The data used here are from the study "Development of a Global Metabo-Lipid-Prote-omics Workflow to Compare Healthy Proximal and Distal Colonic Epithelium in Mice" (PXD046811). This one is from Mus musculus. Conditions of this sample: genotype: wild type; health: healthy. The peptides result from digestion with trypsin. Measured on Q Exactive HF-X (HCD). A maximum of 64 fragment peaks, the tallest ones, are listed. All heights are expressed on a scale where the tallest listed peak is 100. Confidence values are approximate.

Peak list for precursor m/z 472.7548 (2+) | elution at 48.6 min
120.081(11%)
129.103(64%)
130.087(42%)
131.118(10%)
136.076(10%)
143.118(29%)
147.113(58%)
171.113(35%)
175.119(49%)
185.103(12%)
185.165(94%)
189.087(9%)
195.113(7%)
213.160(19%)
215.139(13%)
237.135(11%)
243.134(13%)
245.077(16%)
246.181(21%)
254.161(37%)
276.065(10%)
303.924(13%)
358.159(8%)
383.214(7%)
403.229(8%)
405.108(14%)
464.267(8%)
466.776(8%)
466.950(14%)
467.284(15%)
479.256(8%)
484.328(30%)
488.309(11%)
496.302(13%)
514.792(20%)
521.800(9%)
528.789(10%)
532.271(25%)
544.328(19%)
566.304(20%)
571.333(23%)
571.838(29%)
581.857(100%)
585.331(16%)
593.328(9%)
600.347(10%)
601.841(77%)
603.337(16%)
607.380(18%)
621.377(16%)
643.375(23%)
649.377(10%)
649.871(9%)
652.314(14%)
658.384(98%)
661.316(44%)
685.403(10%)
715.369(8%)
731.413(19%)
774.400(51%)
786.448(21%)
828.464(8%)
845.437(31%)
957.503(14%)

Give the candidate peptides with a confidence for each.
VALEEVER, 0.99

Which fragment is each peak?
a2+ 143.12
b2+ 171.11
y1+ 175.12
y3+ 403.23
y4+ 532.27
y5+ 661.32
y6+ 774.40
y7+ 845.44

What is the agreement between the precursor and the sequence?
Calculated m/z 472.7560 implies an error of -2.6 ppm.

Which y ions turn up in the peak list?
y1, y3, y4, y5, y6 and y7.

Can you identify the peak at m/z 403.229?
The identity of the m/z 403.229 peak is y3+: the last 3 residues (VER), charge 1+.